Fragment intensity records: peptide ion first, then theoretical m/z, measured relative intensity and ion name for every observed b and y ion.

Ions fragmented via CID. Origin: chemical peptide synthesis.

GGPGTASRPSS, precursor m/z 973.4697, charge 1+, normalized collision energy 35
- 684.342,1000 [b8]
- 868.427,320 [b10]
- 859.427,190 [y9]
- 604.305,80 [y6]
- 441.209,60 [b6]
- 528.241,60 [b7]
- 762.374,60 [y8]
- 916.448,50 [y10]
- 370.172,40 [b5]
- 705.353,30 [y7]
- 533.268,20 [y5]
- 781.395,20 [b9]

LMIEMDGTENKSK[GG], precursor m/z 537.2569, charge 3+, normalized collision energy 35
- 683.319,1000 [y11^2]
- 245.132,180 [b2]
- 626.777,170 [y10^2]
- 748.840,130 [y12^2]
- 590.326,100 [y4]
- 487.258,80 [b4]
- 562.256,80 [y9^2]
- 618.299,70 [b5]
- 675.307,70 [b12^2]
- 439.222,60 [y7^2]
- 496.736,50 [y8^2]
- 261.156,40 [y1]
- 358.216,40 [b3]
- 719.368,40 [y5]
- 733.326,40 [b6]
- 348.188,30 [y2]
- 360.188,20 [y5^2]
- 410.712,20 [y6^2]
- 631.791,20 [b11^2]
- 295.666,10 [y4^2]
- 476.283,10 [y3]
- 790.347,10 [b7]
- 877.437,10 [y7]
- 891.395,10 [b8]

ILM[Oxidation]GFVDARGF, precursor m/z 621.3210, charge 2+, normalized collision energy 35
- 508.237,1000 [y9^2]
- 868.431,784 [y8]
- 565.273,622 [y5]
- 664.341,567 [y6]
- 1015.467,487 [y9]
- 564.779,406 [y10^2]
- 578.301,378 [b5]
- 450.246,243 [y4]
- 510.271,243 [b9^2]
- 677.369,216 [b6]
- 811.410,189 [y7]
- 374.211,162 [b3]
- 538.781,135 [b10^2]
- 792.396,135 [b7]
- 227.175,81 [b2]
- 379.209,81 [y3]
- 431.232,54 [b4]
- 863.433,54 [b8]
- 434.719,27 [y8^2]

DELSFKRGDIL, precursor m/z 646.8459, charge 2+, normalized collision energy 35
- 524.811,1000 [y9^2]
- 589.332,800 [y10^2]
- 848.499,380 [y7]
- 573.336,320 [y5]
- 935.531,310 [y8]
- 581.299,300 [b10^2]
- 245.077,250 [b2]
- 701.430,180 [y6]
- 1048.506,180 [b9]
- 468.269,130 [y8^2]
- 720.356,110 [b6]
- 445.193,90 [b4]
- 592.261,90 [b5]
- 358.161,80 [b3]
- 467.243,80 [b8^2]
- 876.457,70 [b7]
- 417.234,40 [y4]
- 424.753,30 [y7^2]
- 933.479,30 [b8]
- 360.213,20 [y3]
- 438.732,20 [b7^2]
- 287.171,10 [y5^2]
- 351.219,10 [y6^2]